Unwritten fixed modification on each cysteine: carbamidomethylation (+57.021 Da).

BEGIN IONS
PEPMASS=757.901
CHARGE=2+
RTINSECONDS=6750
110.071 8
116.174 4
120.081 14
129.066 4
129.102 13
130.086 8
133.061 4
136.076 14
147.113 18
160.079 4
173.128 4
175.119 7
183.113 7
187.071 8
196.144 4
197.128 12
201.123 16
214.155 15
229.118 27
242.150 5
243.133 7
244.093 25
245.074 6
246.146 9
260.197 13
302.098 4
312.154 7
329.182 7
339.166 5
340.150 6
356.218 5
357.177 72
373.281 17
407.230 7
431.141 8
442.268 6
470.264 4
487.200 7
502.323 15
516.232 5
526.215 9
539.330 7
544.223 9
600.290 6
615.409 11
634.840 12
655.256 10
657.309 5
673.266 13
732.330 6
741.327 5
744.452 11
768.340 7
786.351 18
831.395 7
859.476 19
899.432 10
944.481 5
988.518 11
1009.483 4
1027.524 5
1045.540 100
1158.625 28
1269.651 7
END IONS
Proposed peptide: LDQIGEDELELLK
Reliability: high, 99%
Alternative assignments: -
PTMs: none
Chemical formula: C66H111N15O25
Matched intensity: 68%
Bonds covered: 11 of 12
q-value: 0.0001
Protein match: Thioredoxin domain-containing protein 9 (Txndc9, Q9CQ79)
Protein positions: 36-48
Taxon: Mus musculus
Annotation: 147.11 [y1], 260.20 [y2], 373.28 [y3], 502.32 [y4], 615.41 [y5], 744.45 [y6], 859.48 [y7], 988.52 [y8], 1045.54 [y9], 1158.63 [y10], 229.12 [b2], 357.18 [b3], 470.26 [b4], 129.10 [y1-H2O], 130.09 [y1-NH3], 1027.52 [y9-H2O], 1269.65 [y11-NH3], 634.84 [y11-H2O²⁺], 339.17 [b3-H2O], 340.15 [b3-NH3], 201.12 [a2], 329.18 [a3], 442.27 [a4], 187.07 [int GE], 214.16 [int QI-CO], 242.15 [int QI], 243.13 [int EL], 244.09 [int DQ], 302.10 [int GED], 356.22 [int LEL], 431.14 [int GEDE], 487.20 [int EDEL]

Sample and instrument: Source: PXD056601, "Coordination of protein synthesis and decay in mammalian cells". organism=Mus musculus. Proteins were subjected to digestion with trypsin. Recorded with HCD fragmentation (instrument: Orbitrap Exploris 480).